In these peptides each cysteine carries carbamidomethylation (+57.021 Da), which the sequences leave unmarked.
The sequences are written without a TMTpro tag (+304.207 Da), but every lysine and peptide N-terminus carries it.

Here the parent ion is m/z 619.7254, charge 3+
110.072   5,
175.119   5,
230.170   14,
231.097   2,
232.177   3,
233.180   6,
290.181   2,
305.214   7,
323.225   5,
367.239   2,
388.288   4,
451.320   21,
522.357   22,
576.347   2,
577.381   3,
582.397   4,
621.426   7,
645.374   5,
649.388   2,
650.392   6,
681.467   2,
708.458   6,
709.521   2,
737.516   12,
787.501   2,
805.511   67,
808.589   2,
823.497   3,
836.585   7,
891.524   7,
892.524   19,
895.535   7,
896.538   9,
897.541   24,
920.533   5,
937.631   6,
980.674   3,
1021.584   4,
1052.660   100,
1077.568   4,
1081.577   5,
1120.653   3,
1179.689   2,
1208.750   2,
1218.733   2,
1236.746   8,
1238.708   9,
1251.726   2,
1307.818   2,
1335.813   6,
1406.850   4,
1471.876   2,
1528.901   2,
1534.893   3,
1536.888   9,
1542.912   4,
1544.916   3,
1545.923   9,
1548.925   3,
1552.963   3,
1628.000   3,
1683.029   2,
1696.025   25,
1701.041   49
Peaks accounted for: {"451.320": "y1+", "522.357": "y2+", "621.426": "y3+", "708.458": "y4+", "805.511": "y5+", "920.533": "y6+", "1021.584": "y7+", "1120.653": "y8+", "737.516": "b1+", "836.585": "b2+", "937.631": "b3+", "1052.660": "b4+", "1236.746": "b6+", "1335.813": "b7+", "1406.850": "b8+", "787.501": "y5-H2O+", "1218.733": "b6-H2O+", "709.521": "a1+", "808.589": "a2+", "1208.750": "a6+", "1307.818": "a7+", "305.214": "tag ion"}
Ranking:
1. KVTDPSVAK (secure)
Elemental formula: C65[13C]21H148N14[15N]6O23 | Mass error: -0.5 ppm | Cleavages seen: 8 of 8 | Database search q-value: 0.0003 | Source protein: Protein O-GlcNAcase (OGA, A0A9F2NBI6) | Position in protein: 858-866 | Measured neutral mass: 1856.154 Da

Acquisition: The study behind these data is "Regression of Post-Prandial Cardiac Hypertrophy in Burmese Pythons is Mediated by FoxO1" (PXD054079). The sample derives from Python bivittatus. Experimental condition: material: heart ventricle tissue; mixed: pooled feeding timepoints (TMT multiplex). The digest was prepared with trypsin. Source instrument: Q Exactive HF-X. Fragment peaks have been charge-reduced to 1+ wherever their charge could be determined.